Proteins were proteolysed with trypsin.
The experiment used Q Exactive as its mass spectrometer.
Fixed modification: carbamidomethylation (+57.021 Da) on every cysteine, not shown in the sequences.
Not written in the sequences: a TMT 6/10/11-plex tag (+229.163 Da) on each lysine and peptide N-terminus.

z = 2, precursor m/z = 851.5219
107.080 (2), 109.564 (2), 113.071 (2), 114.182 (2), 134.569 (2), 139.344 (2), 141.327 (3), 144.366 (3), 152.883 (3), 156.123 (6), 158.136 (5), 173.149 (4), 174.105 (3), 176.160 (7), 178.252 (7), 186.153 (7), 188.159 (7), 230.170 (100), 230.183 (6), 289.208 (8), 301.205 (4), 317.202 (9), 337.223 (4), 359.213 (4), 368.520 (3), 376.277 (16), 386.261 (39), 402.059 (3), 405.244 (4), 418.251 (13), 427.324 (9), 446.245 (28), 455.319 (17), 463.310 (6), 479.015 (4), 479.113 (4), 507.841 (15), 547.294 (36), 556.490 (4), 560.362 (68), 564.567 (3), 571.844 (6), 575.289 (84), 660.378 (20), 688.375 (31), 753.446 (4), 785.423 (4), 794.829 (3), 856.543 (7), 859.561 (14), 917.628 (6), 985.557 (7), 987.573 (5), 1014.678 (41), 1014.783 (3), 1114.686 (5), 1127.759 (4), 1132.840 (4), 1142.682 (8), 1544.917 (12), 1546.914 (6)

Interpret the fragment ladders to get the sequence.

Precursor m/z 851.5219, charge 2+, neutral mass 1701.029 Da.

y series read C-terminus first; origin at water plus a proton (19.018):
y1 376.277: +357.259 = K(+229.16)
y2 463.310: +87.033 = S
y3 560.362: +97.052 = P
y4 917.628: +357.266 = K(+229.16)
y5 1014.678: +97.050 = P
y6 1127.759: +113.081 = L/I
From the last y ion to the whole peptide (MH+): 574.28 = an open gap

b-ion ladder, read starting at the N-terminus, from a single proton (1.007):
b1 317.202: +316.195 = S with the terminal +229.16
b2 446.245: +129.043 = E
b3 575.289: +129.044 = E
b4 688.375: +113.086 = L/I
b5 785.423: +97.048 = P
b6 1142.682: +357.259 = K(+229.16)
What remains between the final b ion and the whole peptide (MH+, less water)? 541.34 = an open gap

The spectrum is assigned to SEEIPKPSK, calculated mass 1701.028 Da. The masses do not tell L from I, so that choice is not read from the ladders.

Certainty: 0.99
What each peak is:
| m/z | ion |
|---|---|
| 376.277 | y(1) +K |
| 463.310 | y(2) +S |
| 560.362 | y(3) +P |
| 917.628 | y(4) +K |
| 1014.678 | y(5) +P |
| 507.841 | y(5)(2+) |
| 1127.759 | y(6) +I |
| 317.202 | b(1) +S |
| 446.245 | b(2) +E |
| 575.289 | b(3) +E |
| 688.375 | b(4) +I |
| 785.423 | b(5) +P |
| 1142.682 | b(6) +K |
| 571.844 | b(6)(2+) |
| 289.208 | a(1) |
| 418.251 | a(2) |
| 547.294 | a(3) |
| 660.378 | a(4) |
| 1114.686 | a(6) |
| 427.324 | internal PK-28 |
| 455.319 | internal PK |
| 230.170 | intact tag |